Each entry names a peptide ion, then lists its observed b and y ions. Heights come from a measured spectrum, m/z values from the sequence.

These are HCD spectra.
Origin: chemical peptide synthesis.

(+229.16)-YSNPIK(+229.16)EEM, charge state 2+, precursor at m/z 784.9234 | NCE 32
- 975.5382 (100) [y6]
- 594.3085 (82) [b3]
- 710.3978 (81) [b8(2+)]
- 1176.6132 (64) [y8]
- 645.8765 (60) [b7(2+)]
- 765.4014 (52) [y4]
- 581.3552 (46) [b6(2+)]
- 393.2336 (42) [b1]
- 804.4453 (34) [b5]
- 480.2656 (32) [b2]
- 1089.5812 (31) [y7]
- 691.3613 (11) [b4]
- 878.4855 (7) [y5]
- 488.2728 (5) [y6(2+)]

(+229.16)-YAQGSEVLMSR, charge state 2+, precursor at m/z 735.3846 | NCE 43
- 865.4253 (100) [b6]
- 175.1190 (87) [y1]
- 393.2336 (64) [b1]
- 464.2707 (45) [b2]
- 1077.5778 (43) [b8]
- 605.3439 (36) [y5]
- 964.4937 (35) [b7]
- 736.3827 (26) [b5]
- 592.3292 (25) [b3]
- 262.1510 (19) [y2]
- 649.3507 (17) [b4]
- 878.4400 (17) [y8]
- 506.2755 (15) [y4]
- 1295.6503 (14) [b10]
- 821.4186 (12) [y7]
- 393.1915 (10) [y3]
- 734.3865 (7) [y6]
- 1006.4986 (7) [y9]

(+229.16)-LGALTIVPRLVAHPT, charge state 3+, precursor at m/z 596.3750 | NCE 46
- 217.1183 (100) [y2]
- 685.4446 (34) [b5]
- 471.3128 (24) [b3]
- 681.9553 (23) [b11(2+)]
- 575.8791 (21) [b9(2+)]
- 798.5287 (19) [b6]
- 897.5970 (19) [b7]
- 343.2543 (17) [b1]
- 400.2757 (17) [b2]
- 584.3969 (17) [b4]
- 632.4211 (9) [b10(2+)]
- 717.4739 (6) [b12(2+)]
- 786.0034 (5) [b13(2+)]

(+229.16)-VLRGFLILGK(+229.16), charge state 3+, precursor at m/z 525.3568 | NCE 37
- 433.2972 (100) [y2]
- 546.3813 (88) [y3]
- 659.4653 (36) [y4]
- 376.2757 (30) [y1]
- 458.3025 (28) [b6(2+)]
- 514.8445 (22) [b7(2+)]
- 571.3866 (21) [b8(2+)]
- 299.7155 (13) [b3(2+)]
- 623.4158 (12) [y9(2+)]
- 401.7605 (11) [b5(2+)]
- 915.5977 (11) [b6]
- 976.6393 (11) [y7]
- 772.5494 (6) [y5]